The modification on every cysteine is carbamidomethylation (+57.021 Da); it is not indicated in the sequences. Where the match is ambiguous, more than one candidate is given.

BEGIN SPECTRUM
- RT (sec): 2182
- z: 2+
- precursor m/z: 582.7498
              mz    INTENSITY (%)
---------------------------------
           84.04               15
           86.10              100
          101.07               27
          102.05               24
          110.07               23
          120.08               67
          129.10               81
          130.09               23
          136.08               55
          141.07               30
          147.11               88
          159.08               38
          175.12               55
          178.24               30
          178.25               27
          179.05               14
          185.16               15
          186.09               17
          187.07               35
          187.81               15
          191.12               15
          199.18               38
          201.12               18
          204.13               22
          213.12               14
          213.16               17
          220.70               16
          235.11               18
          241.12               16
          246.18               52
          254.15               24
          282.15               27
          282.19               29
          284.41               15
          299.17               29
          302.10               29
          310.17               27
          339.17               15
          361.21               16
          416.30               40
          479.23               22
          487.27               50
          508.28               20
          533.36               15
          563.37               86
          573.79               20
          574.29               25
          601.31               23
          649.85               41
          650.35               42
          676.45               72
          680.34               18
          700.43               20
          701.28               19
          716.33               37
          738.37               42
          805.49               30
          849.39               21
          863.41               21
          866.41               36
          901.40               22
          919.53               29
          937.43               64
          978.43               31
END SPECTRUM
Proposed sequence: GEDFDNPWGK
Reliability: secure, 99%
Matched intensity: 28% | Bond coverage: 7 of 9 | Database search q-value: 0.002 | From protein: Serine hydroxymethyltransferase (glyA, A0A2G8I1R4) | Position in protein: 235-244 | Neutral mass: 1163.485 Da | Peptide ends: one end was not made by the enzyme | Order not fixed by the main ion series: G1-E2, P7-W8
Annotated peaks:
  147.11 y1
  129.10 y1-H2O
  120.08 immonium F
  487.27 y4
  159.08 a2
  716.33 y6
  187.07 b2
  978.43 y8
  302.10 b3
  102.05 immonium E
  601.31 y5
  130.09 y1-NH3
  204.13 y2
  863.41 y7
  84.04 immonium E-H2O

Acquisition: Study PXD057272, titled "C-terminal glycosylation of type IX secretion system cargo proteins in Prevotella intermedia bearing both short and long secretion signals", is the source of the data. Species: Prevotella intermedia ATCC 25611 = DSM 20706. Sample conditions: strain: ATCC 25611; medium: brain-heart infusion and tryptic soy broth with hemin, vitamin K and cysteine; time: 24 h growth. Proteins were proteolysed with trypsin. Fragment spectra were generated by HCD and measured on Orbitrap Fusion Lumos.